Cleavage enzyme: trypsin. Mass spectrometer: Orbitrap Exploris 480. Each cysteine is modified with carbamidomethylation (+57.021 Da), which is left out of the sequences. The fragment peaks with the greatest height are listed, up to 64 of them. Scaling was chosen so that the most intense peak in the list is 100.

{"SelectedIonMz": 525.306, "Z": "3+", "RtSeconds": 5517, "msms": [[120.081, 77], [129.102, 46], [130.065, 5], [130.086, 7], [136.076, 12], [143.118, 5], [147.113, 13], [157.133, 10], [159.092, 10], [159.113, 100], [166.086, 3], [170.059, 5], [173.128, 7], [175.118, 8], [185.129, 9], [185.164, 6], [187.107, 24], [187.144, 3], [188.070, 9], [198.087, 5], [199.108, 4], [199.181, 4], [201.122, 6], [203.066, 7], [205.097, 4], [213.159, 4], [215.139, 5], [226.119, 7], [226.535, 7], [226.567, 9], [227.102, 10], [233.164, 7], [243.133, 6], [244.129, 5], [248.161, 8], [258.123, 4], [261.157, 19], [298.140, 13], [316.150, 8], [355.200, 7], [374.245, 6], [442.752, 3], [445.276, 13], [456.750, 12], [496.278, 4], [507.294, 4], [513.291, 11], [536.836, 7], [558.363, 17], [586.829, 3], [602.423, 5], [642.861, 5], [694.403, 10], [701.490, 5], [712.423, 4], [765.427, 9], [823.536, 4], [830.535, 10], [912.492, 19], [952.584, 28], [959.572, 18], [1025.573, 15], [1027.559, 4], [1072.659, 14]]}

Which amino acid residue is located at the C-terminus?
Lysine [K].

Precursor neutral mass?
1572.896 Da, obtained as 3 × (m/z − 1.00728).

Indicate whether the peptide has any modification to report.
The answer is no.

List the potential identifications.
#1 SVDSILEEVKILTK (99%)

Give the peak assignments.
y1+ (147.113), y2+ (248.161), y5+ (602.423), y6+ (701.490), y7+ (830.535), y8+ (959.572), y9+ (1072.659), y9++ (536.836), y12++ (694.403), b2+ (187.107), y1-H2O+ (129.102), y1-NH3+ (130.086), a2+ (159.113), DSI-H2O internal (298.140), DSI internal (316.150)